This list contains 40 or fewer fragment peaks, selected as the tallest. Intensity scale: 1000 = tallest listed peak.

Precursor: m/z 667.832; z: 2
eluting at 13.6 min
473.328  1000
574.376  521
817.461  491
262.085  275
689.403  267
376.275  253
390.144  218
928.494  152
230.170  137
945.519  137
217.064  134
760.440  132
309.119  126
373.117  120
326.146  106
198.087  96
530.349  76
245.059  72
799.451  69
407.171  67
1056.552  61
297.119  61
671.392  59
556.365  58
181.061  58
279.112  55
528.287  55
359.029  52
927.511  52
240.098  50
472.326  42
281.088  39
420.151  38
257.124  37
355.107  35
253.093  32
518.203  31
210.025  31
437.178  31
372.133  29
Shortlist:
  M[+15.9949]NQQGADTPK[+229.1629]: 99%
Modified residues: oxidation on M1 and a TMT 6/10/11-plex tag on K10; Theoretical neutral mass: 1333.6499 Da; Share of listed intensity explained: 83%; Cleavages seen: 8 of 9; Protein match: SEC14-like protein 2 (Sec14l2, Q99J08); Organism: Mus musculus; Measured neutral mass: 1333.649 Da; Residues the ladder does not order: M1-N2
Assigned peaks: {"y1": 376.275, "y2": 473.328, "y3": 574.376, "y4": 689.403, "y5": 760.440, "y6": 817.461, "y7": 945.519, "b2": 262.085, "b3": 390.144, "b4": 518.203, "y3-H2O": 556.365, "y4-H2O": 671.392, "y6-H2O": 799.451, "y7-H2O": 927.511, "y7-NH3": 928.494, "y8-NH3": 1056.552, "y8-H2O²⁺": 528.287, "b2-CH4SO": 198.087, "b2-NH3": 245.059, "b3-CH4SO": 326.146, "b3-H2O": 372.133, "b3-NH3": 373.117, "int QQ": 257.124, "cleaved tag": 230.170}

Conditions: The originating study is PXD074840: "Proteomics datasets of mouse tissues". The analysed material came from Mus musculus. Conditions of this sample: strain: C57BL/6N; sex: male and female mixed in TMT set. Digestion protease: trypsin. Recorded with HCD fragmentation (instrument: Orbitrap Exploris 240).